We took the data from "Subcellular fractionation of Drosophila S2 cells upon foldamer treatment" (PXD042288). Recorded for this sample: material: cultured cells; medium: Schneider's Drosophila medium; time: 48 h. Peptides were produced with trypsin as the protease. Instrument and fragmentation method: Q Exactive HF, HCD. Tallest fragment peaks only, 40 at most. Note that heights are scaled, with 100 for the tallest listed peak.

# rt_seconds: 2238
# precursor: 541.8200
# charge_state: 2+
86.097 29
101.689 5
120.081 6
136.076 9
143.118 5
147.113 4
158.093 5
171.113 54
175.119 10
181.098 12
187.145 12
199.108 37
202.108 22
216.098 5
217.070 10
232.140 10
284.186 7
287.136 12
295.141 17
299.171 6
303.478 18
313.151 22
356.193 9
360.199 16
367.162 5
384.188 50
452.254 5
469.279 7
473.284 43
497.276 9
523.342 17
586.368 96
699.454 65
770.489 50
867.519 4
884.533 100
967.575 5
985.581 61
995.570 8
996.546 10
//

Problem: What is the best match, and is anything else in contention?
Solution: PTNAILLQGR
Estimated confidence: very strong

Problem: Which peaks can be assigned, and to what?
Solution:
mz,ion
86.097,immonium L/I
158.093,y1-NH3+
171.113,a2+
175.119,y1+
181.098,b2-H2O+
199.108,b2+
216.098,TN internal
232.140,y2+
287.136,TNA internal
295.141,b3-H2O+
299.171,NAI internal
313.151,b3+
356.193,a4+
360.199,y3+
367.162,b4-NH3+
384.188,b4+
469.279,a5+
473.284,y4+
497.276,b5+
586.368,y5+
699.454,y6+
770.489,y7+
884.533,y8+
967.575,y9-H2O+
985.581,y9+

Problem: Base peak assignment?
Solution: The ion y8+ gives the peak at m/z 884.533; it corresponds to the last 8 residues (NAILLQGR), charge 1+.

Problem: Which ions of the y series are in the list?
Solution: y1, y2, y3, y4, y5, y6, y7, y8 and y9.